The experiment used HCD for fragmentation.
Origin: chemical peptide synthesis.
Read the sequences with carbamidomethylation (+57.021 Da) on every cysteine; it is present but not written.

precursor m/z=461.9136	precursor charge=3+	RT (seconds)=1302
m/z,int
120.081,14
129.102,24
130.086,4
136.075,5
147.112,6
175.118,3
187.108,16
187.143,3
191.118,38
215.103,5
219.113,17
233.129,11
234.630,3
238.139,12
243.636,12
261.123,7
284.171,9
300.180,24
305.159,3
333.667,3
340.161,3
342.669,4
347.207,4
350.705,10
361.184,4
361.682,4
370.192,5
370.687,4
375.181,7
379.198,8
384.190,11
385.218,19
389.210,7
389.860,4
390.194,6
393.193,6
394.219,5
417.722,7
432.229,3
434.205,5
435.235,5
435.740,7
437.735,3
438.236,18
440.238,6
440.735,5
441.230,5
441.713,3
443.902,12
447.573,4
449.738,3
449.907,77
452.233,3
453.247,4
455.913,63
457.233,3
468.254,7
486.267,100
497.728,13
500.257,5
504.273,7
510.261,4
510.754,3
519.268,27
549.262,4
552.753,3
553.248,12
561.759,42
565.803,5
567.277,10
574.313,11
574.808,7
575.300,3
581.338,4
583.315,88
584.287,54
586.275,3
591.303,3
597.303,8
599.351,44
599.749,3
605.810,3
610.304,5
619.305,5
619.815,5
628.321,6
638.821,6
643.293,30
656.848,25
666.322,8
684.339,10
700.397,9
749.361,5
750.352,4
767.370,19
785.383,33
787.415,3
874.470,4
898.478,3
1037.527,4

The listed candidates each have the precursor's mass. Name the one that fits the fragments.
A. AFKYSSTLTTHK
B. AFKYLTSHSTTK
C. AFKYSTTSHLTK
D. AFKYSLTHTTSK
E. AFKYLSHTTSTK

It's A: AFKYSSTLTTHK.

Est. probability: 99%
Peak annotations: 486.267 [y4]; 583.315 [y10++]; 455.913 [p-H2O+++]; 599.351 [y5]; 191.118 [a2]; 785.383 [b7]; 519.268 [y9++]; 656.848 [y11++]; 300.180 [y5++]; 129.102 [y1-H2O]; 385.218 [y3]; 767.370 [b7-H2O]; 438.236 [y11+++]; 219.113 [b2]; 120.081 [F immonium]; 243.636 [y4++]; 384.190 [b7-H2O++]; 574.313 [y10-H2O++]; 684.339 [b6]; 350.705 [y6++]; 284.171 [y2]; 700.397 [y6]; 666.322 [b6-H2O]; 597.303 [b5]; 379.198 [KYS internal]; 468.254 [y4-H2O]; 574.808 [y10-NH3++]; 389.210 [y10+++]; 147.112 [y1]; 393.193 [b7++]; 394.219 [y7++]; 441.230 [b8-NH3++]; 619.305 [b11++]; 610.304 [b11-H2O++]; 440.735 [b8-H2O++]; 136.075 [Y immonium]; 500.257 [b9++]; 581.338 [y5-H2O]; 347.207 [b3]; 342.669 [b6++]; 1037.527 [y9]; 361.184 [KYS-H2O internal]; 874.470 [y8]; 130.086 [y1-NH3]; 453.247 [LTTH internal]; 340.161 [TTH internal]; 437.735 [y8++]; 333.667 [b6-H2O++]; 898.478 [b8]; 510.754 [y9-NH3++]; 449.738 [b8++]; 234.630 [y4-H2O++]